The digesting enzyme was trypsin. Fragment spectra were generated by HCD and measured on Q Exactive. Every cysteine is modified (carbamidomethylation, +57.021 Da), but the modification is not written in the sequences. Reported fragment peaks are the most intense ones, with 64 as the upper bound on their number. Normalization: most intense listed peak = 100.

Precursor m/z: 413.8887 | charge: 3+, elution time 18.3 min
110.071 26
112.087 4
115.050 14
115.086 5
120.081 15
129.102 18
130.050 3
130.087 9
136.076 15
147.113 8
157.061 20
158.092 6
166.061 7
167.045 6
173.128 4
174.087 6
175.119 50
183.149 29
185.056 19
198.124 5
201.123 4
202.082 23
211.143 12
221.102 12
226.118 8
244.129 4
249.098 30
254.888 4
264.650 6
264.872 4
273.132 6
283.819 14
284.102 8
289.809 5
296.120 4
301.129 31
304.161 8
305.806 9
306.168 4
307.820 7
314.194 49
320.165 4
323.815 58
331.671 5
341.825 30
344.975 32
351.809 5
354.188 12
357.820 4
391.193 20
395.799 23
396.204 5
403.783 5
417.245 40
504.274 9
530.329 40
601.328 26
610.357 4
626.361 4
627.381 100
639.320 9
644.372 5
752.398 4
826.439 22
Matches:
1. IYHPQPLTDR (0.98)
PTMs: none | Monoisotopic mass: 1238.6408 Da | Error: +2.8 ppm | Explained intensity: 20% | Bond coverage: 5 of 9 | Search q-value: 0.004 | Observed mass: 1238.644 Da | Order not shown by the fragments: I1-H3, P4-Q5, T8-D9
Peaks accounted for: y1 175.119; y5 601.328; Imm-H 110.071; y7 826.439; y3 391.193; Imm-Y 136.076; y4 504.274; b5 639.320; y1-NH3 158.092; b3-H2O 396.204; y4-NH3^2 244.129; b5^2 320.165; Imm-R-NH3 112.087